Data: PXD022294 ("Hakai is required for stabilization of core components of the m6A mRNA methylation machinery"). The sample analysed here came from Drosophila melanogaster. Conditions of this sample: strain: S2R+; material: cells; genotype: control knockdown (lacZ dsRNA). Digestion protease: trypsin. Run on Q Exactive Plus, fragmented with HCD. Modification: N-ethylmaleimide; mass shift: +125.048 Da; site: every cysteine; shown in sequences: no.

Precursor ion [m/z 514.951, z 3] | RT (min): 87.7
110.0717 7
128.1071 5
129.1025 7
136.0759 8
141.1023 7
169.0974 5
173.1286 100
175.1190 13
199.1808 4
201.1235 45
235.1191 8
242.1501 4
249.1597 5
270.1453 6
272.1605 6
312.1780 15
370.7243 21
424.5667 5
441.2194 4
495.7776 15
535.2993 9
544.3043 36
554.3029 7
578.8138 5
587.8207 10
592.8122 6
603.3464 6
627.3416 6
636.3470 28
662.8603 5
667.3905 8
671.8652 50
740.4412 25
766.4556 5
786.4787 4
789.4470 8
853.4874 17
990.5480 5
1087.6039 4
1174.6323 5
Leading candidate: SIAPSPHSVLLEHR (firm, 99%)
Formula: C68H111N21O20 | Intensity explained: 80% | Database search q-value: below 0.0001 | Source protein: phosphoinositide 5-phosphatase (Synj, Q5U0V7) | Organism: Drosophila melanogaster | Residues the ladder does not order: S1-I2
Ion assignments:
110.0717 7 immonium H
128.1071 5 ?
129.1025 7 ?
136.0759 8 ?
141.1023 7 int(AP-CO)
169.0974 5 int(AP)
173.1286 100 a2
175.1190 13 y1
199.1808 4 ?
201.1235 45 b2
235.1191 8 int(PH)
242.1501 4 ?
249.1597 5 ?
270.1453 6 ?
272.1605 6 b3
312.1780 15 y2
370.7243 21 ?
424.5667 5 y11(3+)
441.2194 4 y3
495.7776 15 y8(2+)
535.2993 9 y9-H2O(2+)
544.3043 36 y9(2+)
554.3029 7 y4
578.8138 5 y10-H2O(2+)
587.8207 10 y10(2+)
592.8122 6 ?
603.3464 6 ?
627.3416 6 y11-H2O(2+)
636.3470 28 y11(2+)
662.8603 5 y12-H2O(2+)
667.3905 8 y5
671.8652 50 y12(2+)
740.4412 25 ?
766.4556 5 y6
786.4787 4 ?
789.4470 8 ?
853.4874 17 y7
990.5480 5 y8
1087.6039 4 y9
1174.6323 5 y10